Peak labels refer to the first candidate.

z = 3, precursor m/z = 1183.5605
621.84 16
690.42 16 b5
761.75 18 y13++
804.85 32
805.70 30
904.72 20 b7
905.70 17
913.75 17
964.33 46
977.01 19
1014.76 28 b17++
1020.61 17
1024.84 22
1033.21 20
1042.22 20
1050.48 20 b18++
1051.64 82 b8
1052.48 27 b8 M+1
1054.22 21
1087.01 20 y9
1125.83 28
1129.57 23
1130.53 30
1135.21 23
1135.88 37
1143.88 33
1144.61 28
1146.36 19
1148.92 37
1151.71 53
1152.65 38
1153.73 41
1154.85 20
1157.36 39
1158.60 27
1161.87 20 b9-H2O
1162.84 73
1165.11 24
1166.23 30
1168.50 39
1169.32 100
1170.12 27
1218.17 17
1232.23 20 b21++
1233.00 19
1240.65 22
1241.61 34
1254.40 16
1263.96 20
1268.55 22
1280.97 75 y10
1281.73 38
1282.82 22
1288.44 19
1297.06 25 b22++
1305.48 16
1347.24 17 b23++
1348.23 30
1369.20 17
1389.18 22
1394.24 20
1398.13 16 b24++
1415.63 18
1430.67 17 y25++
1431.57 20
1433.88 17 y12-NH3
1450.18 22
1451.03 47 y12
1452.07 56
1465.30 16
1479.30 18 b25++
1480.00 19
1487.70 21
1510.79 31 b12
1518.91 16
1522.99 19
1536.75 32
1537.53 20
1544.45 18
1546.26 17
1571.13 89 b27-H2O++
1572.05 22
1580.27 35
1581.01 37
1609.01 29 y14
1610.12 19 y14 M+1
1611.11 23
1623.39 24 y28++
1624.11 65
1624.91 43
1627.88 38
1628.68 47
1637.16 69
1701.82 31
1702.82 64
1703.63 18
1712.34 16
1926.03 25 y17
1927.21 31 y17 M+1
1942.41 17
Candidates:
1. FRC[Carbamidomethyl]PETLFQPSFIGMESAGIH[Carbamidomethyl]ETTYNSIMK (prob. 40%)
2. FRC[Carbamidomethyl]PETLFQPSFIGMESAGIHETTYNSIM[Carbamidomethyl]K (prob. 30%)
3. FRC[Carbamidomethyl]PETLFQPSFIGMESAGIHE[Carbamidomethyl]TTYNSIMK (prob. 15%)

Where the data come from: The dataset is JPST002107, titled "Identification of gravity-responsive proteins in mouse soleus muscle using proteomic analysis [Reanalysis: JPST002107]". Sampled organism(s): Mus musculus. Soleus muscle proteins, apparently split into soluble and insoluble fractions, tryptic digestion, LC-MS/MS data-dependent acquisition on LTQ Orbitrap Elite; Mascot search against UniProt, 1% FDR; label-free quantification in Progenesis. Sample conditions: strain: C57BL/6J; material: soleus muscle; treatment: hindlimb unloading. The digestion used trypsin. Tandem mass spectra were obtained on LTQ Orbitrap Elite. Fragment masses are of low resolution, good to about 0.5 m/z.